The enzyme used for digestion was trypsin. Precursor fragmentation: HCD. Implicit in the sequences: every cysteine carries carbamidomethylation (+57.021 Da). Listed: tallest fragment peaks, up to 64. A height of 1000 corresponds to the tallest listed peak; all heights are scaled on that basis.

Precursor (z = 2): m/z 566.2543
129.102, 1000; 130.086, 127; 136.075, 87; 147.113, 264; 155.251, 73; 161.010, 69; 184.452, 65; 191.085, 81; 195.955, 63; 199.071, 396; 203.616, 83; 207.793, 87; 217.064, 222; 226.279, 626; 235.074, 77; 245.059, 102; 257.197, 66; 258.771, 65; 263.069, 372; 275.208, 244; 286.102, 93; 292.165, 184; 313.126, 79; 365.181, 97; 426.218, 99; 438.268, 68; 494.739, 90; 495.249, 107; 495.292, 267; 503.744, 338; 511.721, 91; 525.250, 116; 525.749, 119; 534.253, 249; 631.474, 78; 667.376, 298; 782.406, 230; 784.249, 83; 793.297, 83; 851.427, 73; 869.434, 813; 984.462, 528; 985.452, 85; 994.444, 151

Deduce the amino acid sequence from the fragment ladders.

Neutral mass 1130.494 Da (precursor m/z 566.2543, 2+).

Series: y; read from: C-terminus; start: water plus a proton (19.018):
y1 147.113: +128.095 = K
y2 275.208: +128.095 = K
y3 438.268: +163.060 = Y
y4 495.292: +57.024 = G
y6 667.376: +172.084 = possibly A + T (order not shown)
y7 782.406: +115.030 = D
y8 869.434: +87.028 = S
y9 984.462: +115.028 = D
How far from the last y ion to MH+? 147.04 = M(+15.99)

Combined: M(ox)DSD{172.084}GYKK. These steps give only the mass of each gap.

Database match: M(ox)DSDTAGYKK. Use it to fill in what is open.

TA accounts for the 172.084 gap (calc. 172.085).
Calculated mass 1130.491 Da; observed 1130.494 Da.

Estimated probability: 99%
Peak labels:
147.113,y1
275.208,y2
438.268,y3
495.292,y4
667.376,y6
782.406,y7
869.434,y8
984.462,y9
263.069,b2
129.102,y1-H2O
130.086,y1-NH3
257.197,y2-H2O
851.427,y8-H2O
426.218,y8-H2O++
199.071,b2-CH4SO
245.059,b2-H2O
286.102,b3-CH4SO
793.297,b8-CH4SO
235.074,a2
534.253,prec-CH4SO++
292.165,internal YK
136.075,imm Y